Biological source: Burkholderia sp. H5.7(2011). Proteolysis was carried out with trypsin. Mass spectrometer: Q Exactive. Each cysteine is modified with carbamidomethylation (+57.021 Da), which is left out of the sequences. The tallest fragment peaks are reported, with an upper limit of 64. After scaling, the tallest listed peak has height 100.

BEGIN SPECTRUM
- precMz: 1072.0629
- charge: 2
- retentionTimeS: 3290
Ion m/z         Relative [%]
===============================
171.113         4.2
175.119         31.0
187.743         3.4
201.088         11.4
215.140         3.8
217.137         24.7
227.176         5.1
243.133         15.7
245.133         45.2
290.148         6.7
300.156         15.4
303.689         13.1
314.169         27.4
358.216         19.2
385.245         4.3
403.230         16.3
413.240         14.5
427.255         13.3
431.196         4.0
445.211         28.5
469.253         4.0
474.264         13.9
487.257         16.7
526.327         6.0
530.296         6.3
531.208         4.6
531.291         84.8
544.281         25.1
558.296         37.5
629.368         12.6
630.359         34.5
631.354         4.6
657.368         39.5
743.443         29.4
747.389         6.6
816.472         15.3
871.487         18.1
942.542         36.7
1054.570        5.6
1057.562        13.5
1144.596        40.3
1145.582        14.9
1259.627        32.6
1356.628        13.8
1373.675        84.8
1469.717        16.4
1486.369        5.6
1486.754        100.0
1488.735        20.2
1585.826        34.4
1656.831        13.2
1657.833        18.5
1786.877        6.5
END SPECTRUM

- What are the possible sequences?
  MLIEAVLNDSDAQLVGALDR
Estimated probability: 0.99

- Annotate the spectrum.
  y1 175.119
y2 290.148
y3 403.230
y4 474.264
y5 531.291
y6 630.359
y7 743.443
y9 942.542
y10 1057.562
y11 1144.596
y12 1259.627
y13 1373.675
y14 1486.754
y15 1585.826
b2 245.133
b3 358.216
b4 487.257
b5 558.296
b6 657.368
y13-NH3 1356.628
y14-NH3 1469.717
b4-H2O 469.253
a2 217.137
a6 629.368
int AV 171.113
int EA 201.088
int IE-CO 215.140
int LI 227.176
int IE 243.133
int EAV 300.156
int IEA 314.169
int IEAV 413.240
int LIEA 427.255

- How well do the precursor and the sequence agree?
  Calculated m/z 1072.0568 implies an error of +5.7 ppm.